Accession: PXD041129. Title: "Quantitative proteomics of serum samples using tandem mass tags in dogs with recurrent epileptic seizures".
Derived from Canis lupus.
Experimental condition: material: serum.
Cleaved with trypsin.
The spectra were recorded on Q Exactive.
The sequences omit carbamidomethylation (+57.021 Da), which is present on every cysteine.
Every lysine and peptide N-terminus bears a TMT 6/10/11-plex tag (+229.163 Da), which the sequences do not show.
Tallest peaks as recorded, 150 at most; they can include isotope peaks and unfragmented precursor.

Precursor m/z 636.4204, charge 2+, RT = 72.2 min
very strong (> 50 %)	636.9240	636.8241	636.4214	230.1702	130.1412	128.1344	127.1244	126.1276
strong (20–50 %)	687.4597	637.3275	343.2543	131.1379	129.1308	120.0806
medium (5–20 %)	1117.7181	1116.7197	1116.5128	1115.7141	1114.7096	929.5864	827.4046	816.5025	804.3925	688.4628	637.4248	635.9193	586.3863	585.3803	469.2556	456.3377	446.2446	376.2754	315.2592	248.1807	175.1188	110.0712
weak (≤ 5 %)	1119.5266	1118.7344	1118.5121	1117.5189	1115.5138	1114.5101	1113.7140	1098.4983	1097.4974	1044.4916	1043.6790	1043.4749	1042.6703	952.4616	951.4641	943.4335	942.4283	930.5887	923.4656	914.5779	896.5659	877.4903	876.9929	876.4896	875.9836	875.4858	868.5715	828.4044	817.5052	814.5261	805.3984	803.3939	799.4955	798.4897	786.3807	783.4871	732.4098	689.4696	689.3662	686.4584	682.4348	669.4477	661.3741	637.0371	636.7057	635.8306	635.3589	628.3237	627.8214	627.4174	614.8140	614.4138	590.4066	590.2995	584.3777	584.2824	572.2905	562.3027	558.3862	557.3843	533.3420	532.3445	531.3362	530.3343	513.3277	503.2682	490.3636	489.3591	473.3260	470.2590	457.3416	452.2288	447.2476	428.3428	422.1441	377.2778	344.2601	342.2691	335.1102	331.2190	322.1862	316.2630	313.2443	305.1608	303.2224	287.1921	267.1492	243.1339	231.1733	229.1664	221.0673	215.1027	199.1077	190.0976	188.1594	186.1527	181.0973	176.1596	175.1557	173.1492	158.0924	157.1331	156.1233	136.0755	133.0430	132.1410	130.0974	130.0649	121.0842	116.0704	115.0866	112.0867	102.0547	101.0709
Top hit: ILEPTLK
ID confidence: high
Modifications: only the fixed ones; Precursor error: -0.3 ppm; Matched intensity: 68%; Bond coverage: 6 of 6; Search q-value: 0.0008; Protein: Vitamin D-binding protein (GC, A0A8P0TJY2); Location: 381-387; Taxon: Canis lupus
What each peak is:
parent²⁺ 636.4214
reporter ion 128.1344
reporter ion 127.1244
reporter ion 126.1276
reporter ion 130.1412
intact tag 230.1702
parent²⁺ iso1 636.9240
reporter ion 129.1308
reporter ion 131.1379
y4 687.4597
b1 343.2543
b3 585.3803
y1 376.2754
a1 315.2592
parent²⁺ iso2 637.4248
b2 456.3377
y6 929.5864
y4 iso1 688.4628
y5 816.5025
b3 iso1 586.3863
y2 489.3591
a3 557.3843
intact tag iso1 231.1733
y6 iso1 930.5887
b1 iso1 344.2601
b2 iso1 457.3416
y1 iso1 377.2778
y3 590.4066
y5-H2O 798.4897
b5 783.4871
a1 iso1 316.2630
y5 iso1 817.5052
b6 896.5659
a2 428.3428
reporter ion iso1 132.1410
parent-H2O²⁺ 627.4174
y4 iso2 689.4696
y4-H2O 669.4477
a3 iso1 558.3862
y2 iso1 490.3636
a6 868.5715
imm(E) 102.0547
y5-H2O iso1 799.4955
b4 682.4348
Likely co-fragmented peptide: TDGSVDFFR, 2+, precursor 636.82. Ions: y1 175.1188, y2 322.1862, b2 446.2446, y3 469.2556, b3 503.2682, y4 584.2824, b4 590.2995, b5 689.3662, b6 804.3925, y7 827.4046, y8 942.4283, b7 951.4641